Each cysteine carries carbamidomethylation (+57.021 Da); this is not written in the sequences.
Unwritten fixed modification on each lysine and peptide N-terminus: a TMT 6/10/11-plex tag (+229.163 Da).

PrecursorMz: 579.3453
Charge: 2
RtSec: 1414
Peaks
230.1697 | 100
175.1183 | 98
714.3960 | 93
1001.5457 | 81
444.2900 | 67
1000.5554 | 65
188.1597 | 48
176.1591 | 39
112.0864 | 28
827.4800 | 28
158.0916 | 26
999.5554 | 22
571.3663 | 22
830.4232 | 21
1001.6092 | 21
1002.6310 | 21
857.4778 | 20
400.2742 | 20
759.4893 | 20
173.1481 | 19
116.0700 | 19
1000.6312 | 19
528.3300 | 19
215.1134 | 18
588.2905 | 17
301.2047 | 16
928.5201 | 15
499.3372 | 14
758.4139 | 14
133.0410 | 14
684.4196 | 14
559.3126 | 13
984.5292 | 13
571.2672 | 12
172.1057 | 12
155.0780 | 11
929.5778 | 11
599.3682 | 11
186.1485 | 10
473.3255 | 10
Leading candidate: AVQADLVGR
Match confidence: almost certain, 99%
PTMs: only the fixed ones; Elemental formula: C47[13C]4H89N14[15N]O15; Monoisotopic mass: 1156.6767 Da; Precursor mass error: -0.6 ppm; Matched intensity: 50%; Order not shown by the fragments: V7-G8
Ions assigned:
y1	175.1183
y4	444.2900
y5	559.3126
y7	758.4139
y8	857.4778
b1	301.2047
b2	400.2742
b3	528.3300
b4	599.3682
b5	714.3960
b6	827.4800
y1-NH3	158.0916
y2-NH3	215.1134
imm R-NH3	112.0864
intact tag	230.1697

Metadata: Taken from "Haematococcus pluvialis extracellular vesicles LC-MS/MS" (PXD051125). The study profiles the proteins of extracellular vesicles isolated from the culture medium of the microalga Haematococcus pluvialis at three growth stages (green vegetative motile, green nonmotile, red nonmotile cyst), grown under high light and sodium acetate stress. Two biological replicates per stage were TMT-labelled, pooled, and fractionated by HPLC before LC-MS/MS. Digested with trypsin.